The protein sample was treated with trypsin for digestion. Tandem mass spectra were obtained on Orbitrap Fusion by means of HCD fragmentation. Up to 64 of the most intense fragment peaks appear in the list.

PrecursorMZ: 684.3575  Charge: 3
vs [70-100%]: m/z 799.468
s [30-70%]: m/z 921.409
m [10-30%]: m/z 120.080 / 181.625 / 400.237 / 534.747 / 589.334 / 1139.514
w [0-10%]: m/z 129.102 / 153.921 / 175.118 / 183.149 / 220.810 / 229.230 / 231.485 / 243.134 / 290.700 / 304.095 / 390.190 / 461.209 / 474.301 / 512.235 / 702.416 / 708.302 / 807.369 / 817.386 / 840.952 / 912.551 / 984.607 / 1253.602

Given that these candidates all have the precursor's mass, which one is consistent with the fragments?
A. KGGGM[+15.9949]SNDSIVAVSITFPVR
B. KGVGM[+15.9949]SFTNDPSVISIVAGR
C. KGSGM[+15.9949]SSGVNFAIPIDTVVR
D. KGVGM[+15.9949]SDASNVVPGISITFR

Selected: C, KGSGM[+15.9949]SSGVNFAIPIDTVVR. Tally of matched b and y ions: 1 for A, 1 for B, 13 for C and 1 for D.

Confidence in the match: 0.99
Identified fragments: y1+ (175.12), y4+ (474.30), y5+ (589.33), y6+ (702.42), y7+ (799.47), y7++ (400.24), y8+ (912.55), b8+ (708.30), b9+ (807.37), b10+ (921.41), b10++ (461.21), b11++ (534.75), b12+ (1139.51), imm(F) (120.08)